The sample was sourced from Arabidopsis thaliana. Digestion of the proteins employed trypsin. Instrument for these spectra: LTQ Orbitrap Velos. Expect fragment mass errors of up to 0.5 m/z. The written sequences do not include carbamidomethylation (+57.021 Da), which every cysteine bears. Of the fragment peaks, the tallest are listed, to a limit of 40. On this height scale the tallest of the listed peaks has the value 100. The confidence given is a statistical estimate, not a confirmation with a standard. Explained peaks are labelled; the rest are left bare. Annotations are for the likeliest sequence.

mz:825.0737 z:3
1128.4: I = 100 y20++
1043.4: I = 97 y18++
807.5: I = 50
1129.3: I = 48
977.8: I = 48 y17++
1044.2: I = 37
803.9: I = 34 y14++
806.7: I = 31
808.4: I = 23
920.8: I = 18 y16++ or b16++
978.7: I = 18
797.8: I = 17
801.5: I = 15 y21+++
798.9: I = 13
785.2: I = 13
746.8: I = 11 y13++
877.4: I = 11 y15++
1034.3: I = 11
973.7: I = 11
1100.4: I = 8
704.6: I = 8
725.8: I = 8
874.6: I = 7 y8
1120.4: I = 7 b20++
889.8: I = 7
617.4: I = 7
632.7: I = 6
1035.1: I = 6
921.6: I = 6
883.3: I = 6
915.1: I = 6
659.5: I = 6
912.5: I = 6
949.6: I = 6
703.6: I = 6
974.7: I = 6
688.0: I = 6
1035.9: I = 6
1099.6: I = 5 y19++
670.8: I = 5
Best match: AM[Oxidation]GIMNSFINDIFEKLAQEASK (0.95)
Theoretical neutral mass: 2472.2029 Da | Mass error: -1.5 ppm | Explained intensity: 48% | Backbone bonds with an ion: 10 of 21 | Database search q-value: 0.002